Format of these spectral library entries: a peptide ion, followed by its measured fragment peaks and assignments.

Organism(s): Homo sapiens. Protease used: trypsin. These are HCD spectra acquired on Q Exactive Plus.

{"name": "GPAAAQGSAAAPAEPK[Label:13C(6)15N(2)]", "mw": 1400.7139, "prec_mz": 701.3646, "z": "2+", "data": {"155.082": [5653, "b2"], "169.097": [1867, "internal PA"], "175.120": 1369, "183.077": 1440, "185.128": 1053, "186.125": 1176, "200.103": [3530, "internal AQ"], "208.109": [1311, "b3-H2O"], "216.099": [1083, "internal GSA"], "226.119": [8132, "b3"], "230.115": [4750, "internal SAA"], "234.170": [829, "y2-H2O"], "240.136": [1902, "internal PAA"], "252.135": 1997, "252.180": [7612, "y2"], "269.128": 996, "269.162": [3438, "a4"], "287.136": [1209, "internal GSAA"], "297.156": [6606, "b4"], "298.140": [2631, "internal PAE"], "323.172": 3082, "329.178": 1400, "340.198": [3193, "a5"], "363.214": [1141, "y3-H2O"], "368.192": [4110, "b5"], "369.181": 969, "381.225": [1116, "y3"], "398.170": 1395, "408.190": 999, "431.207": 982, "432.208": 1945, "496.257": [1270, "b6"], "525.304": 1543, "545.296": 854, "549.313": [10000, "y5"], "569.274": 870, "596.335": 1173, "615.308": 1148, "616.316": 1811, "620.349": [1795, "y6"], "655.319": 1485, "691.381": [1391, "y7"], "744.349": 2818, "762.430": [1601, "y8"], "849.462": [2116, "y9"], "854.410": 1142, "857.431": 1536, "858.438": 1875, "906.479": [8744, "y10"], "985.505": 1104, "986.498": 2560, "1008.481": 1585, "1017.517": [2196, "y11-NH3"], "1034.528": [3852, "y11"], "1070.526": 955, "1072.484": 1106, "1073.470": 1354, "1105.571": [5753, "y12"], "1107.550": 1715, "1114.577": 1293, "1176.602": [1646, "y13"], "1200.587": 890, "1201.590": 4784, "1247.628": 1203}}
Confidence: 0.99

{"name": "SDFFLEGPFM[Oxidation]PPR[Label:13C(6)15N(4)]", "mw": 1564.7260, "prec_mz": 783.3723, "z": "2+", "data": {"151.138": 624, "159.092": 681, "173.129": 1122, "181.139": 666, "183.150": 910, "185.093": 659, "185.128": [1521, "y1"], "187.144": 6401, "197.128": 612, "201.124": 784, "203.067": [2197, "b2"], "213.088": 608, "215.139": 4468, "216.098": 646, "225.124": 662, "233.165": 1514, "237.122": 991, "243.134": 1327, "258.108": 909, "261.161": 1833, "263.103": 659, "267.149": 2468, "272.170": 4116, "295.145": 2507, "300.157": [1283, "internal LEG"], "322.140": [649, "a3"], "350.135": [10000, "b3"], "361.210": 1158, "379.234": [4609, "y3"], "385.185": 773, "418.195": 713, "451.200": 700, "469.210": [1644, "a4"], "497.204": [2805, "b4"], "533.284": 695, "582.297": 637, "592.277": [740, "b5-H2O"], "706.390": [3481, "y6-CH4SO"], "762.423": 630, "763.416": [9033, "y7-CH4SO"], "765.406": 1934, "770.388": [4258, "y6"], "771.402": 1243, "825.435": 663, "826.417": 746, "827.412": [9360, "y7"], "846.485": 779, "874.448": 693, "892.456": [7563, "y8-CH4SO"], "938.460": 1221, "955.464": 708, "956.454": [7290, "y8"], "970.519": 666, "1005.542": [4038, "y9-CH4SO"], "1041.541": 1058, "1069.542": [3818, "y9"], "1098.670": 1064, "1129.608": 670, "1130.624": 1693, "1152.610": [1299, "y10-CH4SO"], "1153.628": 703, "1154.629": 1024, "1216.609": [1210, "y10"], "1350.706": 875}}
Confidence: 0.99

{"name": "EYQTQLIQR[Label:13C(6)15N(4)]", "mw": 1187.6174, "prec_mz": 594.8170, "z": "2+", "data": {"129.066": 2159, "129.104": 959, "130.066": 1724, "136.076": [5977, "imm. Y"], "137.117": 901, "143.082": 1182, "145.098": 1042, "147.114": 1705, "159.092": 920, "166.054": 1760, "173.093": 980, "173.129": 5186, "185.093": 1366, "185.128": [3052, "y1"], "195.077": 1219, "201.124": 1949, "203.103": 1620, "212.103": 1747, "213.088": 1362, "221.128": 1685, "230.114": 1755, "231.099": 970, "240.097": 3689, "247.108": 5645, "248.161": 1572, "252.144": 1036, "252.179": 1181, "257.124": 1197, "265.119": [4265, "a2"], "275.103": [1909, "b2-H2O"], "285.011": 1605, "286.010": 1588, "292.129": 1089, "299.062": 1315, "313.186": [3335, "y2"], "351.130": 1472, "355.071": 2332, "356.072": 3093, "357.069": 1982, "366.187": 1106, "368.157": 1890, "403.162": [2170, "b3-H2O"], "426.274": [3076, "y3"], "439.760": [1456, "y7-H2O++"], "440.260": 1716, "458.264": 1494, "486.198": 1017, "504.211": [1055, "b4-H2O"], "539.353": [4419, "y4"], "576.289": 1376, "577.272": 1654, "603.387": 1392, "626.340": 1532, "650.388": [1010, "y5-NH3"], "667.415": [3877, "y5"], "702.453": 1913, "768.461": [10000, "y6"], "769.477": 2507, "815.384": 1390, "875.381": 882, "879.498": [1454, "y7-NH3"], "896.520": [4841, "y7"], "915.523": 1801, "916.546": 1029}}
Confidence: 0.99